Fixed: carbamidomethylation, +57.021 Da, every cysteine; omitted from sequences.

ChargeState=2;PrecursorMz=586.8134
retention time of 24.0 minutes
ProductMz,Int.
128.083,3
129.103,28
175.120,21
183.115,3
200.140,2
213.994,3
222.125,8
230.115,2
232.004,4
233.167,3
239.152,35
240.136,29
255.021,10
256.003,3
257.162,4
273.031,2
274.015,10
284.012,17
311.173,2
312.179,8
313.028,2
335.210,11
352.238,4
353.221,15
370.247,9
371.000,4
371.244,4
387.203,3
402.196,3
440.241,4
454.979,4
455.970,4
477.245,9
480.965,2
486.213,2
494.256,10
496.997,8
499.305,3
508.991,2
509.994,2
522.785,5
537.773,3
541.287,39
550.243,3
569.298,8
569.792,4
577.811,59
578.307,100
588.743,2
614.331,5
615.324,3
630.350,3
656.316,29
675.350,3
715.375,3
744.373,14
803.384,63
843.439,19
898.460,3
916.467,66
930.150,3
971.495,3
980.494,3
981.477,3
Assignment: QKLFDTQHR
ID confidence: probable
PTMs: none
Elemental formula: C51H81N17O15
Precursor mass error: +2.1 ppm
From protein: tRNA wybutosine-synthesizing protein 2 homolog (TRMT12, Q53H54)
Residues whose order the peaks leave open: none
Fragment assignments:
y1	175.120
y2	312.179
y3	440.241
y4	541.287
y5	656.316
y6	803.384
y6++	402.196
y7	916.467
y8++	522.785
b2	257.162
b3	370.247
y7-H2O	898.460
b2-H2O	239.152
b2-NH3	240.136
b3-H2O	352.238
b3-NH3	353.221
b4-H2O	499.305
b5-H2O	614.331
b5-NH3	615.324
b6-H2O	715.375
b7-H2O	843.439
b8-H2O	980.494
b8-NH3	981.477
parent-H2O++	577.811
parent-NH3++	578.307
int. TQ	230.115

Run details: The biological source of the sample is Homo sapiens. The protein sample was treated with trypsin for digestion. The experiment used HCD for fragmentation.